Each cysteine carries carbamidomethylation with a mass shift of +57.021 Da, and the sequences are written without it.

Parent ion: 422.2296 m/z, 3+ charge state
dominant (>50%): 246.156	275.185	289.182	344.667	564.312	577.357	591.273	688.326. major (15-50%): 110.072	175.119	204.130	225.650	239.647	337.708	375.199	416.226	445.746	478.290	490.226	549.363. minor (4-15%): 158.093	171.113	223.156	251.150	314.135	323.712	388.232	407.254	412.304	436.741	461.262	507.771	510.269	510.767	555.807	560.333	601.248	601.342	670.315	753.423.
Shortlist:
* HLRAVPTDEAR, 0.99
Formula: C53H89N19O17; Precursor error: -1.1 ppm; Intensity explained: 83%; Bonds covered: 10 of 10; Measured neutral mass: 1263.667 Da; Residues the ladder does not order: none
Peak annotations:
y1 175.119
y2 246.156
y3 375.199
y4 490.226
y5 591.273
y6 688.326
y6^2 344.667
y9^2 507.771
y10^2 564.312
b2 251.150
b3 407.254
b3^2 204.130
b4 478.290
b4^2 239.647
b5 577.357
b5^2 289.182
b6^2 337.708
b7^2 388.232
b8^2 445.746
b9^2 510.269
y1-NH3 158.093
y6-H2O 670.315
b4-NH3 461.262
b5-NH3 560.333
b8-H2O^2 436.741
a2 223.156
a5 549.363
parent-H2O^3 416.226
int. AV 171.113
int. PTD 314.135
immonium H 110.072
b9^2 iso1 510.767

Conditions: Material from Homo sapiens was analysed. Proteolysis was carried out with trypsin. The peptide ions were fragmented by HCD.